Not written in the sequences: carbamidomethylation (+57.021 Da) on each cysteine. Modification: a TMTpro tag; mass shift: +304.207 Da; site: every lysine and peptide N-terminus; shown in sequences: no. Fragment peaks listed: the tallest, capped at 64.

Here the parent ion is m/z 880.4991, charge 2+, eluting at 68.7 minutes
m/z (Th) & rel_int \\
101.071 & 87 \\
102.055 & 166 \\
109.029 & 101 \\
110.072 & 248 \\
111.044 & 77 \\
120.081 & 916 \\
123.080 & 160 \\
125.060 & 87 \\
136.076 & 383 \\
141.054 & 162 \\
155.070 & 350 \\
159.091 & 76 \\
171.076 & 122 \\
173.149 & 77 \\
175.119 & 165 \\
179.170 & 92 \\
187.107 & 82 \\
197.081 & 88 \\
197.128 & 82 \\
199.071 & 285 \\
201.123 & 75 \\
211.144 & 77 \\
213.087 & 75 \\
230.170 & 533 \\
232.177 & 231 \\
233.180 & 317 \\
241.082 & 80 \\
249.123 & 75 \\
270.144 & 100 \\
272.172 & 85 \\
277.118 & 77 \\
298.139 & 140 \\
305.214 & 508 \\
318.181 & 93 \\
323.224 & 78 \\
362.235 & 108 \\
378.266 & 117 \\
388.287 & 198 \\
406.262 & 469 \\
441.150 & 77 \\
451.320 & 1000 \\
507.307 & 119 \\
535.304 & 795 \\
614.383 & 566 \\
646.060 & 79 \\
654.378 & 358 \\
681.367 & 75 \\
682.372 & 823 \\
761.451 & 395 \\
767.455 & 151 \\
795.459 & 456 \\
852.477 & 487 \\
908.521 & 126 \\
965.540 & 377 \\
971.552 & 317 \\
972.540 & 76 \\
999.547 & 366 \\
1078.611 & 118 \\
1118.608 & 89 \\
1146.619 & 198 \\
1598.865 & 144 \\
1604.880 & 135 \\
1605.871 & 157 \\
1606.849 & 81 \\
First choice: TEFLGFFYK
Certainty: 0.99
Mods: only the fixed ones
Chemical formula: C75[13C]14H128N12[15N]4O20
Monoisotopic mass: 1758.9842 Da
Precursor mass error: -0.3 ppm
Bond coverage: 8 of 8
Source protein: Serine/threonine-protein phosphatase 4 regulatory subunit 3A (PPP4R3A, Q6IN85)
Protein positions: 471-479
Taxon: Homo sapiens
Measured neutral mass: 1758.984 Da
Peak identities:
* 451.32 = y1
* 614.38 = y2
* 761.45 = y3
* 908.52 = y4
* 965.54 = y5
* 406.26 = b1
* 535.30 = b2
* 682.37 = b3
* 795.46 = b4
* 852.48 = b5
* 999.55 = b6
* 1146.62 = b7
* 378.27 = a1
* 507.31 = a2
* 654.38 = a3
* 971.55 = a6
* 249.12 = int EF-28
* 277.12 = int EF
* 318.18 = int FLG
* 102.06 = imm(E)
* 120.08 = imm(F)
* 136.08 = imm(Y)
* 305.21 = tag ion

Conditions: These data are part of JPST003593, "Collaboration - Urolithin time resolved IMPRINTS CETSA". This sample is of Homo sapiens origin. HEK293 cells treated, heat-challenged (IMPRINTS-CETSA), soluble proteins digested, TMT16-labelled, pooled and fractionated offline; fractions analysed by LC-MS/MS on a Q Exactive. Protein cleavage by trypsin. Spectra were recorded on Q Exactive using HCD fragmentation.